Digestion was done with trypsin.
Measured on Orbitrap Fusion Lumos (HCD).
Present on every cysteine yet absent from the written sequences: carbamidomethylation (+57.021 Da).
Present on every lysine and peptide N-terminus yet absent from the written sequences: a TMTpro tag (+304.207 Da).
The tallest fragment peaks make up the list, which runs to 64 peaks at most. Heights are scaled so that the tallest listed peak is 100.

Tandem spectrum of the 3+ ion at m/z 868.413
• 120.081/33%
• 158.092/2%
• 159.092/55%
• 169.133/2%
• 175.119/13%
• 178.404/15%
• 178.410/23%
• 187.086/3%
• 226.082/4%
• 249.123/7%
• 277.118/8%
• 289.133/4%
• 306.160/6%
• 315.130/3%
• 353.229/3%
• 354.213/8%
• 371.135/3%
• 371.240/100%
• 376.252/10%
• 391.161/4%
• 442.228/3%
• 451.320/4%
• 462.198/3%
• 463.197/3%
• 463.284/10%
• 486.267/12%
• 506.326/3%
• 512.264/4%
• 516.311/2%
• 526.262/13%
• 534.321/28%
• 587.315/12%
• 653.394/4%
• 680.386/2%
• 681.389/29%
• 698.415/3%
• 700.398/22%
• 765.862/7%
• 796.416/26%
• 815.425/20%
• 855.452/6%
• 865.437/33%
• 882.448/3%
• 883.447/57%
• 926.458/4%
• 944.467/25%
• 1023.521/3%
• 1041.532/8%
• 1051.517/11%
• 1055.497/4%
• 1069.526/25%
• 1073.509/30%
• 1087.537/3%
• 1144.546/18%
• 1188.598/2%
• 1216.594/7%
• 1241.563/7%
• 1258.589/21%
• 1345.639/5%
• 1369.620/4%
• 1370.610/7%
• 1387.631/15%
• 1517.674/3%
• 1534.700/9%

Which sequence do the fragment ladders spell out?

The precursor ion at m/z 868.413 carries charge 3+, so its neutral mass is 2602.217 Da.

y series, C-terminal end first, starting from the mass of water plus a proton (19.018):
y1 175.119: +156.101 = R
y3 371.240: +196.121 = possibly P + V
y4 486.267: +115.027 = D
y5 587.315: +101.048 = T
y6 700.398: +113.083 = L/I
y7 815.425: +115.027 = D
y8 944.467: +129.042 = E
y9 1073.509: +129.042 = E
y10 1144.546: +71.037 = A
y11 1258.589: +114.043 = N
y12 1387.631: +129.042 = E
y13 1534.700: +147.069 = F
Step from the final y ion to the whole peptide (MH+): 1068.52 = an unassigned stretch

b ladder from the N-terminus, baseline proton = 1.007:
b1 376.252: +375.245 = A with the terminal +304.21
b2 463.284: +87.032 = S
b3 534.321: +71.037 = A
b4 681.389: +147.068 = F
b5 796.416: +115.027 = perhaps D
b6 883.447: +87.031 = S
b7 1069.526: +186.079 = W
b8 1216.594: +147.068 = F
b9 1345.639: +129.045 = E

What the steps support is ASAF[115.027 Da]SWFENAEEDLTD[196.121 Da]R; they leave the rest open. Each L may be isoleucine.

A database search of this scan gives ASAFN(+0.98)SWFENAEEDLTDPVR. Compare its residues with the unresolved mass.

N(+0.98) weighs 115.027, for the gap of 115.027.
PV weighs 196.121, for the gap of 196.121.
Calculated mass 2602.215 Da; observed 2602.217 Da.

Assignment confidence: confident
Peak assignments: 175.119 [y1], 371.240 [y3], 486.267 [y4], 587.315 [y5], 700.398 [y6], 815.425 [y7], 944.467 [y8], 1073.509 [y9], 1144.546 [y10], 1258.589 [y11], 1387.631 [y12], 1534.700 [y13], 376.252 [b1], 463.284 [b2], 534.321 [b3], 681.389 [b4], 796.416 [b5], 883.447 [b6], 1069.526 [b7], 1216.594 [b8], 1345.639 [b9], 158.092 [y1-17], 353.229 [y3-18], 354.213 [y3-17], 926.458 [y8-18], 1055.497 [y9-18], 1241.563 [y11-17], 1369.620 [y12-18], 1370.610 [y12-17], 1517.674 [y13-17], 516.311 [b3-18], 865.437 [b6-18], 1051.517 [b7-18], 506.326 [a3], 653.394 [a4], 855.452 [a6], 1041.532 [a7], 1188.598 [a8], 249.123 [int. FE-28], 277.118 [int. FE], 315.130 [int. ENA], 391.161 [int. FEN], 462.198 [int. FENA], 463.197 [int. WFE], 120.081 [immonium F], 159.092 [immonium W]